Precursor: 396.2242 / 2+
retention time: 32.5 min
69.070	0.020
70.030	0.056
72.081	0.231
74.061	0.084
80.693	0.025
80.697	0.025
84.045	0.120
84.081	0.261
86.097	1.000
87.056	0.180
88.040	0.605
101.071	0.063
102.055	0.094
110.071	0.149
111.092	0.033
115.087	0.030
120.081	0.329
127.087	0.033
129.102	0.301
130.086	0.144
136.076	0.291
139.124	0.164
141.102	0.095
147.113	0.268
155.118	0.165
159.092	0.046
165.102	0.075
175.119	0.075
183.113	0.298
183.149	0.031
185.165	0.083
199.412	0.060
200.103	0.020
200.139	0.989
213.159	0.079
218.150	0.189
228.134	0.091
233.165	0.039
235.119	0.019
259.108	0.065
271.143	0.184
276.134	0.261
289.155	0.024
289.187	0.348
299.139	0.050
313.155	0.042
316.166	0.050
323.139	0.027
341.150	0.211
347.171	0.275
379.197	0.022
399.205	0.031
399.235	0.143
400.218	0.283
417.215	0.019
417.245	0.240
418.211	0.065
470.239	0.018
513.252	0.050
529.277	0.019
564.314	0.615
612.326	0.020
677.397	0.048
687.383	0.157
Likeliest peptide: NLFQAAK
Confidence in the match: 0.99
Could also be: none in contention
Modified residues: none | Error: +0.1 ppm | Intensity explained: 62% | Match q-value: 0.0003 | Protein's organism: Schistosoma mansoni | Order not shown by the fragments: none
What each peak is:
69.070	0.020 [n/a]
70.030	0.056 [n/a]
72.081	0.231 [n/a]
74.061	0.084 [n/a]
80.693	0.025 [n/a]
80.697	0.025 [n/a]
84.045	0.120 [imm(Q-NH3)]
84.081	0.261 [imm(K-NH3)]
86.097	1.000 [imm(L/I)]
87.056	0.180 [a1]
88.040	0.605 [n/a]
101.071	0.063 [imm(Q)]
102.055	0.094 [n/a]
110.071	0.149 [n/a]
111.092	0.033 [n/a]
115.087	0.030 [n/a]
120.081	0.329 [imm(F)]
127.087	0.033 [n/a]
129.102	0.301 [y1-H2O]
130.086	0.144 [y1-NH3]
136.076	0.291 [n/a]
139.124	0.164 [n/a]
141.102	0.095 [n/a]
147.113	0.268 [y1]
155.118	0.165 [n/a]
159.092	0.046 [n/a]
165.102	0.075 [n/a]
175.119	0.075 [n/a]
183.113	0.298 [n/a]
183.149	0.031 [n/a]
185.165	0.083 [n/a]
199.412	0.060 [n/a]
200.103	0.020 [int. QA]
200.139	0.989 [a2]
213.159	0.079 [n/a]
218.150	0.189 [y2]
228.134	0.091 [b2]
233.165	0.039 [n/a]
235.119	0.019 [n/a]
259.108	0.065 [n/a]
271.143	0.184 [n/a]
276.134	0.261 [int. FQ]
289.155	0.024 [n/a]
289.187	0.348 [y3]
299.139	0.050 [n/a]
313.155	0.042 [n/a]
316.166	0.050 [n/a]
323.139	0.027 [n/a]
341.150	0.211 [n/a]
347.171	0.275 [int. FQA]
379.197	0.022 [n/a]
399.205	0.031 [n/a]
399.235	0.143 [y4-H2O]
400.218	0.283 [y4-NH3]
417.215	0.019 [n/a]
417.245	0.240 [y4]
418.211	0.065 [int. FQAA]
470.239	0.018 [n/a]
513.252	0.050 [n/a]
529.277	0.019 [n/a]
564.314	0.615 [y5]
612.326	0.020 [n/a]
677.397	0.048 [y6]
687.383	0.157 [n/a]

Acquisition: Organism of origin: Schistosoma mansoni. Recorded for this sample: material: esophageal fragment; time: adult, 45 days after mouse infection. enzyme=trypsin.